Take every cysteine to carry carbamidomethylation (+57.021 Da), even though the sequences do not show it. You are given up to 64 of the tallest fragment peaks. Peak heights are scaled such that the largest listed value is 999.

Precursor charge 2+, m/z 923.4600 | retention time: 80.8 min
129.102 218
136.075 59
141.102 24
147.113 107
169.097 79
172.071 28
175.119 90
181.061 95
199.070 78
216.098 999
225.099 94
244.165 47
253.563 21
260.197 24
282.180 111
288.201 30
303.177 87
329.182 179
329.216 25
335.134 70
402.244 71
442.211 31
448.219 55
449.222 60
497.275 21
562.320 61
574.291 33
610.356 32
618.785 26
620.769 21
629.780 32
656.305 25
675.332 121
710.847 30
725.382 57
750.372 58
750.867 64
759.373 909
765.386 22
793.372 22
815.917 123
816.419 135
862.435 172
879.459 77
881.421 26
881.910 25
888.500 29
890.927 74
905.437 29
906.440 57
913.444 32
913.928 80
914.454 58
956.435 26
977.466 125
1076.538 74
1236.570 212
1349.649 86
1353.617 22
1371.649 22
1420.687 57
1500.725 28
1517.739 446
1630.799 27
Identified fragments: 129.102 (y1-H2O); 136.075 (immonium Y); 141.102 (int. PA-CO); 147.113 (y1); 169.097 (int. PA); 199.070 (b2-NH3); 216.098 (b2); 260.197 (y2); 282.180 (int. LPA); 329.182 (b3); 329.216 (y3-H2O); 442.211 (int. PALC); 497.275 (b5); 562.320 (y5); 610.356 (b6); 618.785 (y10²⁺); 656.305 (int. PALCVD); 675.332 (y11²⁺); 710.847 (y12²⁺); 725.382 (y6); 750.372 (y13-H2O²⁺); 750.867 (y13-NH3²⁺); 759.373 (y13²⁺); 815.917 (y14²⁺); 816.419 (y14²⁺ iso1); 862.435 (y7); 914.454 (prec-H2O²⁺); 977.466 (y8); 1076.538 (y9); 1236.570 (y10); 1349.649 (y11); 1420.687 (y12); 1500.725 (y13-NH3); 1517.739 (y13)
Interpretation: SQLPALCVDHYTNSLK [firm]
Chemical formula: C80H128N22O26S | Monoisotopic mass: 1844.9091 Da | Mass error: -2.0 ppm | Explained intensity: 78% | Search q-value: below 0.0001 | Precursor neutral mass: 1844.905 Da

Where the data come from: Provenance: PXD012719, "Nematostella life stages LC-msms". This one is from Nematostella vectensis. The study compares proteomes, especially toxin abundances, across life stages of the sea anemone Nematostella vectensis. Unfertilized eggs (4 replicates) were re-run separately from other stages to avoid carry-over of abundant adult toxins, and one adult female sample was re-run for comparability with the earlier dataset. The digesting enzyme was trypsin. Instrument: Q Exactive, HCD.